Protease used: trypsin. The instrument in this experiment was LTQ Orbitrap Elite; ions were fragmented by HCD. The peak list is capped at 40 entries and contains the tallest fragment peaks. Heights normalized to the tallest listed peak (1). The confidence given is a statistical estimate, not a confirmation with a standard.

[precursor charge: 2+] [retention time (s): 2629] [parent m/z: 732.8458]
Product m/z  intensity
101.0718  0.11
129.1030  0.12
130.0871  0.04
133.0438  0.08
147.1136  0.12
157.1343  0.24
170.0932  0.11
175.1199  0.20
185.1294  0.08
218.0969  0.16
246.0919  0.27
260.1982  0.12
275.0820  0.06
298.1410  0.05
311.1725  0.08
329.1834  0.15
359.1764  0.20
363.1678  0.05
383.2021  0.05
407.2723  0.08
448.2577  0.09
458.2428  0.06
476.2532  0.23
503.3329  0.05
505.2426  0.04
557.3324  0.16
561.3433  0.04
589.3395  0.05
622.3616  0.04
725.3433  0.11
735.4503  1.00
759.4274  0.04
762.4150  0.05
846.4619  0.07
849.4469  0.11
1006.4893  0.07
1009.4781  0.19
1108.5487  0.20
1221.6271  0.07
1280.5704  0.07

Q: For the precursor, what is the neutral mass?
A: Taking the proton mass 1.00728 off the m/z and then multiplying by 2 gives 1463.677 Da.

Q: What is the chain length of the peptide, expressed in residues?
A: 14 residues in total.

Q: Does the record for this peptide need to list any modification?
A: Yes, the peptide bears carbamidomethylation on C5 and carbamidomethylation on C6.

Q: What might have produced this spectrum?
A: {"AIGGC[Carbamidomethyl]C[Carbamidomethyl]STTPAEIK": "near certain"}

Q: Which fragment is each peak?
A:
- 147.1136: y1
- 260.1982: y2
- 557.3324: y5
- 759.4274: y7
- 846.4619: y8
- 1006.4893: y9
- 1280.5704: y12
- 185.1294: b2
- 129.1030: y1-18
- 130.0871: y1-17
- 157.1343: a2
- 133.0438: C(cam) immonium

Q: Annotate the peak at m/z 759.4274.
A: The signal at m/z 759.4274 is annotated y7: the last 7 residues (TTPAEIK), charge 1+.